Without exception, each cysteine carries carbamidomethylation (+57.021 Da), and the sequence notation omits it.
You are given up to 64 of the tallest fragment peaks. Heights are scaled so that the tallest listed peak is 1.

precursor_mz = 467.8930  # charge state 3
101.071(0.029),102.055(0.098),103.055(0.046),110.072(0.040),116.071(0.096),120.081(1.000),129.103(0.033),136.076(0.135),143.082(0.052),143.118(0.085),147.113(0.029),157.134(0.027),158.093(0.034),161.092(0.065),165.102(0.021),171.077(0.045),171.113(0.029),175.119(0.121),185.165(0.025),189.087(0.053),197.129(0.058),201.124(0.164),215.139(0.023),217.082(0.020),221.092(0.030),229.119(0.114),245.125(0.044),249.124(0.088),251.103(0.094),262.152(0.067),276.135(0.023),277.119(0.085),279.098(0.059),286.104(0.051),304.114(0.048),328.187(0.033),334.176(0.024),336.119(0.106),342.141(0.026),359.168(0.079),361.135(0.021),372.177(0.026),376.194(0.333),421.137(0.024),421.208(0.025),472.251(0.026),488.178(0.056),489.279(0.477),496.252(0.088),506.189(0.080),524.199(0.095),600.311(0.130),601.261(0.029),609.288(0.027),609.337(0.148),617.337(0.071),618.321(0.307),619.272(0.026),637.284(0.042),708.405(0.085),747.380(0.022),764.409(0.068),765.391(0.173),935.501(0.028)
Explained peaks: 175.119 (y1); 262.152 (y2); 376.194 (y3); 489.279 (y4); 618.321 (y5); 765.391 (y6); 935.501 (y8); 189.087 (b2); 304.114 (b3); 524.199 (b5); 637.284 (b6); 158.093 (y1-17); 245.125 (y2-17); 359.168 (y3-17); 472.251 (y4-17); 600.311 (y5-18); 747.380 (y6-18); 171.077 (b2-18); 286.104 (b3-18); 506.189 (b5-18); 619.272 (b6-18); 161.092 (a2); 609.288 (a6); 143.118 (int GI-28); 171.113 (int GI); 217.082 (int TD); 221.092 (int YG); 249.124 (int FQ(deam)-28); 251.103 (int DY-28); 277.119 (int FQ(deam)); 279.098 (int DY); 334.176 (int YGI); 336.119 (int DYG); 120.081 (immonium F); 136.076 (immonium Y)
ID: STDYGIFQ(deam)INSR
Reliability: firm
Chemical formula: C61H92N16O22
Calculated mass: 1400.6572 Da
Error: -0.0 ppm

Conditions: The biological material was derived from Homo sapiens. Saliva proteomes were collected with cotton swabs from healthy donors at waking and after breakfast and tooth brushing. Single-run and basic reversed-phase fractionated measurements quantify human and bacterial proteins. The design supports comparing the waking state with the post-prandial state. Conditions of this sample: material: saliva; clinical group: healthy; fraction: 8. Proteins were digested with trypsin. Dissociation method: HCD.